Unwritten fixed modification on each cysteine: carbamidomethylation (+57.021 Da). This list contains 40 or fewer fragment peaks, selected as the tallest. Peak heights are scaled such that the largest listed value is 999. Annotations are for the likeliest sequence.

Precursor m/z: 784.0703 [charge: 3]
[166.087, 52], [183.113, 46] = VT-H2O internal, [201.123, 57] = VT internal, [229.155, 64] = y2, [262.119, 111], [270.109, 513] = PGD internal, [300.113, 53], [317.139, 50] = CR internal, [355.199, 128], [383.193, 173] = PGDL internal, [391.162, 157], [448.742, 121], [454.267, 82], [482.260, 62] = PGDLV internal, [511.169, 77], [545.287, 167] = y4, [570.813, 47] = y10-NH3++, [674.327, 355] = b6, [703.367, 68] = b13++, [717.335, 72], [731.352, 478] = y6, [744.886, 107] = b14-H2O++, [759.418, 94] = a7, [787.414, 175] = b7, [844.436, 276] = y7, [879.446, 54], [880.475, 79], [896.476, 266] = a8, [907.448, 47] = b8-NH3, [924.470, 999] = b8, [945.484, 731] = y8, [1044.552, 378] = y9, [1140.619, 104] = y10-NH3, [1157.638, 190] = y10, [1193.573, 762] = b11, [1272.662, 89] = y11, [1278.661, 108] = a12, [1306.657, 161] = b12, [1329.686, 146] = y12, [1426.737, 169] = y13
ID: SPAFRDIHPGDLVTIGECRPL 0.99
PTMs: only the fixed ones | Molecular formula: C103H164N30O31S | Precursor error: -0.4 ppm | Bonds covered: 12 of 20 | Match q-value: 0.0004 | Species: Caenorhabditis elegans | Termini: one end was not made by the enzyme | Order taken from the database: S1-D6, G16-E17, C18-R19, P20-L21

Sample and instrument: Species: Caenorhabditis elegans. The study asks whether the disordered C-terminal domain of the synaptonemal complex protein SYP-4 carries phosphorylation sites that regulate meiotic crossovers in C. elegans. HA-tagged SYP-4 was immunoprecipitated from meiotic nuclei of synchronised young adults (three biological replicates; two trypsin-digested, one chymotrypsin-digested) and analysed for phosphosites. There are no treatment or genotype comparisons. Conditions of this sample: strain: syp-4::ha(ie29); gfp::cosa-1(meIs8); genotype: HA-tagged SYP-4, GFP-tagged COSA-1; material: meiotic nuclei from germline; time: young adult (48 hours after L1); medium: peptone-enriched nematode growth medium with E. coli OP50; treatment: bait: anti-HA antibody (SYP-4::HA); extract: anti-HA immunoprecipitation, in-gel digestion. The protein sample was treated with chymotrypsin for digestion.